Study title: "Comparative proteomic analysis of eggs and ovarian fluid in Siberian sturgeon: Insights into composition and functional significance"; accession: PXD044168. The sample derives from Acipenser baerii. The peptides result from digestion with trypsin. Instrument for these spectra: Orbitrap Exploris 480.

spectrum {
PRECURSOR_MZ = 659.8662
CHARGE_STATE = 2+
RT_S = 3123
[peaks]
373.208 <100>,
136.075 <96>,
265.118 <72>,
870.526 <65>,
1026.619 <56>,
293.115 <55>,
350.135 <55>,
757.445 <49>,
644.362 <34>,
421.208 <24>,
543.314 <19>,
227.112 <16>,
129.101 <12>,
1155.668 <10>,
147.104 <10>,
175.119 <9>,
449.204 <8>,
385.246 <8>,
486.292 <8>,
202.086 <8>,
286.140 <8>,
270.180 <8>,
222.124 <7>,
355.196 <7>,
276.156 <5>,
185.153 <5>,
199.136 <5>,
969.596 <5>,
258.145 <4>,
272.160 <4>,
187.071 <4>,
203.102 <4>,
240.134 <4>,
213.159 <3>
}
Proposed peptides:
* YEGVILTGLPEK: 99%
Formula: C61H99N13O19 | Mass error: -0.1 ppm | Bonds covered: 10 of 11 | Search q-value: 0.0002 | Order taken from the database: E11-K12
Assigned peaks:
m/z 373.208: y3
m/z 136.075: imm Y
m/z 265.118: a2
m/z 870.526: y8
m/z 1026.619: y10
m/z 293.115: b2
m/z 350.135: b3
m/z 757.445: y7
m/z 644.362: y6
m/z 421.208: a4
m/z 543.314: y5
m/z 129.101: y1-18
m/z 1155.668: y11
m/z 449.204: b4
m/z 385.246: internal ILTG
m/z 486.292: y4
m/z 286.140: internal EGV
m/z 270.180: internal GVI
m/z 355.196: y3-18
m/z 276.156: y2
m/z 969.596: y9
m/z 258.145: y2-18
m/z 272.160: internal LTG
m/z 187.071: internal EG
m/z 213.159: internal VI